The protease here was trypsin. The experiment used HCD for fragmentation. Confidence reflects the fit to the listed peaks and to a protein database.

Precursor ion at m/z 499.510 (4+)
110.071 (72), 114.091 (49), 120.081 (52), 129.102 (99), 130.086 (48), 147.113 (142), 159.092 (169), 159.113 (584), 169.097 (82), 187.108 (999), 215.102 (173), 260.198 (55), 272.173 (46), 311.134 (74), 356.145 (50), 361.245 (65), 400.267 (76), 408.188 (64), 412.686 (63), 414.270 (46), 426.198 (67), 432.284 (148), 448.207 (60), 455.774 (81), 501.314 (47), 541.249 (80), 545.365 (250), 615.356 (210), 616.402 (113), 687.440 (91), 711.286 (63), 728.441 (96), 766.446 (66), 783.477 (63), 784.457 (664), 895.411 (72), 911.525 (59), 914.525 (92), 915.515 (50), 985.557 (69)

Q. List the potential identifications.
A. SVDSHFSHLAWINTPRK
Posterior probability: 99%

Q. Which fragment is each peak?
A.
110.071: imm. H
120.081: imm. F
129.102: y(1)-18
130.086: y(1)-17
147.113: y(1)
159.092: imm. W
159.113: a(2)
169.097: b(2)-18
187.108: b(2)
215.102: internal-VD
400.267: y(3)
501.314: y(4)
615.356: y(5)
728.441: y(6)
914.525: y(7)
985.557: y(8)

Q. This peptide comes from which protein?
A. Thioredoxin-dependent peroxide reductase, mitochondrial (PRDX3, P30048, Homo sapiens), residues 133 to 149; the same sequence is also encoded elsewhere (other genes: 1).

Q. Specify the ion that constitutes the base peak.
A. What appears at m/z 187.108 is b(2), namely the first 2 residues (SV), charge 1+.

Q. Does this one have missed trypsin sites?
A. 1 left uncut: after R16.